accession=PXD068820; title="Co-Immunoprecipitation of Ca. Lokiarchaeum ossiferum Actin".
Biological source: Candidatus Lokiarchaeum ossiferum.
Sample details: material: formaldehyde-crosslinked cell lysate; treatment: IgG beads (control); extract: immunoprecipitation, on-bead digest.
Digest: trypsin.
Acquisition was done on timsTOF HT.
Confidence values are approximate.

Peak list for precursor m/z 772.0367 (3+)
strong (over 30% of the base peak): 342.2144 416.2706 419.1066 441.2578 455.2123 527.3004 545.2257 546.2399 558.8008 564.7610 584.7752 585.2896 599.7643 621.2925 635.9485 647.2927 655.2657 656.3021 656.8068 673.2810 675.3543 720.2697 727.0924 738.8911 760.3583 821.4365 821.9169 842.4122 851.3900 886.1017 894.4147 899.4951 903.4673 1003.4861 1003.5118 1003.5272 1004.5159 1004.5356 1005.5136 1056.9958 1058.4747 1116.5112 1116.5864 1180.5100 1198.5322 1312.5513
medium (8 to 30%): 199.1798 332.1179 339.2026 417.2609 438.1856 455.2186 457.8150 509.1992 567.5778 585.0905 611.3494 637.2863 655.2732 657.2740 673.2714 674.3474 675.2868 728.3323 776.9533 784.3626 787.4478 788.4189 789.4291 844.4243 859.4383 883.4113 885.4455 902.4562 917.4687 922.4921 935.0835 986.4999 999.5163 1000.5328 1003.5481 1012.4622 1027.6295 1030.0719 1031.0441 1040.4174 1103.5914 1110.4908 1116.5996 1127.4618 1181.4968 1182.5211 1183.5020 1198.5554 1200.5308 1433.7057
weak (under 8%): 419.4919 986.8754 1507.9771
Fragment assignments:
* 527.3004 = y4-H2O
* 545.2257 = b6
* 558.8008 = y9^2
* 655.2657 = b7-H2O
* 673.2810 = b7
* 674.3474 = y5
* 821.4365 = y14^2
* 883.4113 = b9
* 885.4455 = y15^2
* 902.4562 = y7
* 1003.5118 = y8
* 1012.4622 = b10
* 1116.5864 = y9
* 1180.5100 = b12-H2O
* 1181.4968 = b12-NH3
* 1198.5322 = b12
Leading candidate: EAEGGTQPLEDAITDLEEIQR - probable
Molecular formula: C96H156N26O40 | Calculated monoisotopic mass: 2313.0972 Da | Cleavages seen: 8 of 20 | From protein: Elongation factor 1-beta (NEF87_002357, A0ABY6HUP3) | Location: 68-88 | Taxon: Candidatus Lokiarchaeum | Precursor neutral mass: 2313.088 Da